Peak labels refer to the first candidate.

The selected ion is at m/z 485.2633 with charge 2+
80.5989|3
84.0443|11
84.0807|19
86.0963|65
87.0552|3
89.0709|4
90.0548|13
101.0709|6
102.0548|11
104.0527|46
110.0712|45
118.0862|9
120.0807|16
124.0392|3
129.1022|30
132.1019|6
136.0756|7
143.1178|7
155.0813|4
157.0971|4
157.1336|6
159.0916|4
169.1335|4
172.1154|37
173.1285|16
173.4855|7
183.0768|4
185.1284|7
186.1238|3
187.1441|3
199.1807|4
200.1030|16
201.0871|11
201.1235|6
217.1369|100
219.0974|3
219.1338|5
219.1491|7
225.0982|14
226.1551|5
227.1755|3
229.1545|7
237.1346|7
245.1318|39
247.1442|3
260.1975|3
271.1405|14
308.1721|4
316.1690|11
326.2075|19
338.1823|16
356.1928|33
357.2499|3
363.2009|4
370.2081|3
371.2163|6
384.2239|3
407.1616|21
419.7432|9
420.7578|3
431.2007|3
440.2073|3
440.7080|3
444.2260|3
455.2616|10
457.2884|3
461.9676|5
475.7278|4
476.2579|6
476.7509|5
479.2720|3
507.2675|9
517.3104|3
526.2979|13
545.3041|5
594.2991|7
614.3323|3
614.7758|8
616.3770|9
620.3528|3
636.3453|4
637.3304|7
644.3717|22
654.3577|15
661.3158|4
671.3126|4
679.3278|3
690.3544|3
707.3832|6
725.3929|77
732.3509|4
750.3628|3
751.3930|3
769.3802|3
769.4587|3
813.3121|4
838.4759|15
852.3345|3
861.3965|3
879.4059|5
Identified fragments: a2 (217.1369); y7 (725.3929); imm. L/I (86.0963); imm. M (104.0527); imm. H (110.0712); b2 (245.1318); y3 (356.1928); int AQ (200.1030); y3-H2O (338.1823); y8 (838.4759); y6 (654.3577); int AQA (271.1405); int HS (225.0982); y5 (526.2979); imm. Q-NH3 (84.0443); b3 (316.1690); y4 (455.2616); y8^2+ (419.7432); int LA (185.1284); y6-NH3 (637.3304); int VH (237.1346); int LA-CO (157.1336); imm. Q (101.0709); y7-H2O (707.3832); parent-H2O^2+ (476.2579); y1 (132.1019); y2-H2O (201.1235); parent-NH3^2+ (476.7509); y2 (219.1338); int AVH (308.1721); y7^2+ (363.2009); y6-H2O (636.3453); b4 (444.2260); int LAQA (384.2239); b7 (751.3930); b6 (614.3323); int AQAV (370.2081)
Suggested sequence: MLAQAVHSL [0.99]
PTMs: none
Molecular formula: C42H72N12O12S
Theoretical neutral mass: 968.5113 Da
Error: +0.7 ppm
Backbone bonds with an ion: 8 of 8
Protein's organism: Homo sapiens

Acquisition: The sample comes from Homo sapiens. Recorded for this sample: run type: fraction series; strain: SK-N-MC expressing HLA-A*02:01; material: cells; health: Ewing sarcoma; treatment: interferon gamma; dose: 100 IU/mL; time: 24 h; extract: HLA class I peptides (bb7.2 immunoprecipitation); fraction: 9. Proteolytic digestion was not part of the sample preparation. Instrument: Orbitrap Fusion, HCD.